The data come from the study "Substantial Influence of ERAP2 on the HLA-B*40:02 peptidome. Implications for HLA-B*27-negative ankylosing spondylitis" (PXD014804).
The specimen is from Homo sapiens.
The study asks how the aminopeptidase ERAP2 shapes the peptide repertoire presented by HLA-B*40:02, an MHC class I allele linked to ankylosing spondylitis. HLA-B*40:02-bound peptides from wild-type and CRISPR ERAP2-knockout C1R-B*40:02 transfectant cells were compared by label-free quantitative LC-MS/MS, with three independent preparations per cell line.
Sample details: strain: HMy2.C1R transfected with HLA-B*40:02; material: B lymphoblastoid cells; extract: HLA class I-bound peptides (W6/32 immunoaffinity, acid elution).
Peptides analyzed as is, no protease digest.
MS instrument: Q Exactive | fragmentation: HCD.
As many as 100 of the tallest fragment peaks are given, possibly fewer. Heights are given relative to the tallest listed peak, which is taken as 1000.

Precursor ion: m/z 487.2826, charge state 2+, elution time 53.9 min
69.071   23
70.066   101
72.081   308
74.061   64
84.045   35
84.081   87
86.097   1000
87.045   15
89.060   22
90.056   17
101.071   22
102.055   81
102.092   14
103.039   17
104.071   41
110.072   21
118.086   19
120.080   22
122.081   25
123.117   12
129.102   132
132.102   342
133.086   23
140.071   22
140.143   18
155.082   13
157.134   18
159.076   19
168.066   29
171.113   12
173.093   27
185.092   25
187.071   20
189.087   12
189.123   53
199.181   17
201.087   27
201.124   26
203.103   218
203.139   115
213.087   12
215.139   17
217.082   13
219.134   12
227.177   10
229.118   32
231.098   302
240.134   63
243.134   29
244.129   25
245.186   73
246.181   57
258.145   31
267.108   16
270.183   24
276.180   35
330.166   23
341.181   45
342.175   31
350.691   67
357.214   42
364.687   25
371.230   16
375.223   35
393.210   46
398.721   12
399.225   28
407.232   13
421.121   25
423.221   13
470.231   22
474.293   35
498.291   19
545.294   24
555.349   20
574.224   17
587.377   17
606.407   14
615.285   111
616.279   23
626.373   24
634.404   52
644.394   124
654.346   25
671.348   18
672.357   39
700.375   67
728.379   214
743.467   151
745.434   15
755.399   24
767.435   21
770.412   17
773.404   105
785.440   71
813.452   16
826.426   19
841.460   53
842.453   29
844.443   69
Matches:
* TEVGLVEKV (99%)
Chemical formula: C43H76N10O15
Theoretical neutral mass: 972.5492 Da
Share of listed intensity explained: 53%
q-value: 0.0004
Source protein: Lipopolysaccharide-responsive and beige-like anchor protein (LRBA, P50851)
Residues whose order the peaks leave open: T1-E2
Fragment annotation: 72.081 (immonium V); 74.061 (a1); 84.045 (immonium E-H2O); 84.081 (immonium K-NH3); 86.097 (immonium L/I); 102.055 (immonium E); 118.086 (y1); 171.113 (internal GL); 201.124 (internal EV-CO); 203.103 (a2); 213.087 (b2-H2O); 229.118 (internal EV); 231.098 (b2); 240.134 (internal EK-H2O); 246.181 (y2); 258.145 (internal EK); 270.183 (internal VGL); 330.166 (b3); 357.214 (y3-H2O); 375.223 (y3); 399.225 (internal EVGL); 474.293 (y4); 587.377 (y5); 644.394 (y6); 728.379 (b7); 743.467 (y7)